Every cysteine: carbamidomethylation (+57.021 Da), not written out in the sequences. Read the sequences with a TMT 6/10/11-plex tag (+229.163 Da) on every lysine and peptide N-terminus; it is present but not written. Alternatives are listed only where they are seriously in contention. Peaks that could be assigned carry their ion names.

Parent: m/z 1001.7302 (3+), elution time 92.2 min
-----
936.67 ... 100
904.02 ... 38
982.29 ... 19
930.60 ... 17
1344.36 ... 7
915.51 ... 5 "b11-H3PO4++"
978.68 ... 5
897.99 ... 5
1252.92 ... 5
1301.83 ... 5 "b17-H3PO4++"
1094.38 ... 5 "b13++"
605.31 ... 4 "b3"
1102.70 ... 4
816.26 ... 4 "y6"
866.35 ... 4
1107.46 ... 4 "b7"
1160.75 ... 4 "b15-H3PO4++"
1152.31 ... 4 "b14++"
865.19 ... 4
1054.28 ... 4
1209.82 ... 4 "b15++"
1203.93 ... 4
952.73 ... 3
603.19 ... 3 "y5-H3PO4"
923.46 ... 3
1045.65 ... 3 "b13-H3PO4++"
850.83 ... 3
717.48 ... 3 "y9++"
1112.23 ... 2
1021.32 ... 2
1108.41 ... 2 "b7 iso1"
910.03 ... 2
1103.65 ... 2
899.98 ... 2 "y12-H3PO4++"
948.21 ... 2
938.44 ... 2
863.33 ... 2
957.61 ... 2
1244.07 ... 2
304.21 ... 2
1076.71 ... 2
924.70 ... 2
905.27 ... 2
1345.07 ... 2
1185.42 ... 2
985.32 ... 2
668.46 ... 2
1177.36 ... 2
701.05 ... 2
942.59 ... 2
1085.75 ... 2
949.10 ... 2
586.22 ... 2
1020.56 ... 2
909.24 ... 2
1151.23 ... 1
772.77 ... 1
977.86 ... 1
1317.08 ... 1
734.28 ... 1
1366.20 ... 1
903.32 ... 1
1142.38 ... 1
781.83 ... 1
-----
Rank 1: LFDEEEDS[Phospho]S[Phospho]EKLFDDS[Phospho]DER
Confidence in the match: 0.90
Runners-up: none
Modified residues: phosphorylation on S8, phosphorylation on S9 and phosphorylation on S16; Theoretical neutral mass: 3002.1802 Da; Neutral mass: 3002.169 Da

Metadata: The specimen is from Homo sapiens. Conditions of this sample: strain: HEK293T; material: cells; extract: phosphopeptide enrichment (Fe-NTA); fraction: 2. Protein cleavage by trypsin. Setup: Orbitrap Fusion Lumos, CID. MS2 resolution: low (0.5 m/z tolerance).